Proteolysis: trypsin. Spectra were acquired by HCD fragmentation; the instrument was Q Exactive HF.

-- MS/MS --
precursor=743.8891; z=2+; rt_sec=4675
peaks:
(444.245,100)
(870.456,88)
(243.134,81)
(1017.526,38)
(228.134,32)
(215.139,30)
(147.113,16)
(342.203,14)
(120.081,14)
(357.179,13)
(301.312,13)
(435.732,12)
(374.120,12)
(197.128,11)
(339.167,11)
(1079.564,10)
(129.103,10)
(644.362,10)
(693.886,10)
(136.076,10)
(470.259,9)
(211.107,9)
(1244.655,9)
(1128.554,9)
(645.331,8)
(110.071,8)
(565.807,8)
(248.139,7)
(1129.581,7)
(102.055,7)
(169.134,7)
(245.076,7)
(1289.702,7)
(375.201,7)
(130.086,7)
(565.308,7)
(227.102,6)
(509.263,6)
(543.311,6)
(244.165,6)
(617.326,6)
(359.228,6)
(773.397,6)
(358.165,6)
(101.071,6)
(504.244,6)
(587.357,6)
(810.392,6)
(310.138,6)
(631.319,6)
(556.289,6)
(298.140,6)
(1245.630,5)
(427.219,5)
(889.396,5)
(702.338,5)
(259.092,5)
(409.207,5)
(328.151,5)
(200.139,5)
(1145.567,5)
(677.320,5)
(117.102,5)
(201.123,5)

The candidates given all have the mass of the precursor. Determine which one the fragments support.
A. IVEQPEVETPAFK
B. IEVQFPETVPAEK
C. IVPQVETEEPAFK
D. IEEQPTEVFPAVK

(B)

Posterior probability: 0.90
Assignments: 147.11 y1+, 444.25 y4+, 543.31 y5+, 644.36 y6+, 773.40 y7+, 870.46 y8+, 435.73 y8++, 1017.53 y9+, 509.26 y9++, 1244.66 y11+, 243.13 b2+, 342.20 b3+, 470.26 b4+, 617.33 b5+, 129.10 y1-H2O+, 130.09 y1-NH3+, 427.22 y4-NH3+, 1128.55 y10-NH3+, 215.14 a2+, 169.13 int(VP-CO), 197.13 int(VP), 200.14 int(VQ-CO), 201.12 int(TV), 227.10 int(PE), 228.13 int(VQ), 298.14 int(PAE), 310.14 int(PET-H2O), 328.15 int(PET), 339.17 int(EVQ-H2O), 357.18 int(EVQ), 375.20 int(VQF), 504.24 int(EVQF), 101.07 imm. Q, 102.06 imm. E, 120.08 imm. F